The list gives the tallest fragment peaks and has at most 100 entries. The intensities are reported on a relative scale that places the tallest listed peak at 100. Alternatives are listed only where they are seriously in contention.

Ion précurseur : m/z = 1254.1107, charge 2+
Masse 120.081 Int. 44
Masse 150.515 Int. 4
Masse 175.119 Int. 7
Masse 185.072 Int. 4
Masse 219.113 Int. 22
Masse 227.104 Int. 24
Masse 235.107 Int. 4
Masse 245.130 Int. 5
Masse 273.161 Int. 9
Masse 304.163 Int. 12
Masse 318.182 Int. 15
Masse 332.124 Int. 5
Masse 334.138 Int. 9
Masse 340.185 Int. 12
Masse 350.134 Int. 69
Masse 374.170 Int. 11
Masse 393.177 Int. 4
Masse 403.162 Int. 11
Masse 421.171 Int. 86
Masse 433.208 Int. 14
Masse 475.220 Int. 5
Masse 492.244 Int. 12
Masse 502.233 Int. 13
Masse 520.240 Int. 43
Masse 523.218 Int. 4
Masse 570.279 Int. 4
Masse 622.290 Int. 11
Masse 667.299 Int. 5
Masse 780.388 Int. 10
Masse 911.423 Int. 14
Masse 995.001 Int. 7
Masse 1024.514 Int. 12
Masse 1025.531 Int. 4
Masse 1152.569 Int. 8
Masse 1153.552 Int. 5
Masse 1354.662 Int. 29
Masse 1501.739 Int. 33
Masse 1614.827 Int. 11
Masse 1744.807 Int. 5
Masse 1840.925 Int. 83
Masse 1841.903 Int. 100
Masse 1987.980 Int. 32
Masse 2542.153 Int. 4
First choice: SDFAVFPEIFTTQLMSFLEER
Confidence: 99%
Alternatives: -
Modifications: none
Chemical formula: C116H171N25O35S
Calculated mass: 2506.2090 Da
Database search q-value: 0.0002
Source protein: Probable hydrolase YhcX (yhcX, P54608)
Position in protein: 263-283
Measured neutral mass: 2506.207 Da
Residues whose order the peaks leave open: S1-F3, P7-E8, S16-L18
Marked peaks: {"175.119": "y1", "304.163": "y2", "433.208": "y3", "780.388": "y6", "911.423": "y7", "1024.514": "y8", "1152.569": "y9", "1354.662": "y11", "1501.739": "y12", "1614.827": "y13", "1840.925": "y15", "1987.980": "y16", "350.134": "b3", "421.171": "b4", "520.240": "b5", "667.299": "b6", "1153.552": "b10", "332.124": "b3-H2O", "403.162": "b4-H2O", "502.233": "b5-H2O", "393.177": "a4", "492.244": "a5", "219.113": "int. FA", "227.104": "int. PE", "235.107": "int. SF", "245.130": "int. FP", "318.182": "int. FAV", "334.138": "int. DFA", "340.185": "int. PEI", "374.170": "int. FPE", "120.081": "F immonium"}

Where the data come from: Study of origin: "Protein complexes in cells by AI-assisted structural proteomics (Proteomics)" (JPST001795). This one is from Bacillus subtilis subsp. subtilis str. 168. The sample: strain: 168. Protease for the digest: trypsin. Spectrometer: Q Exactive.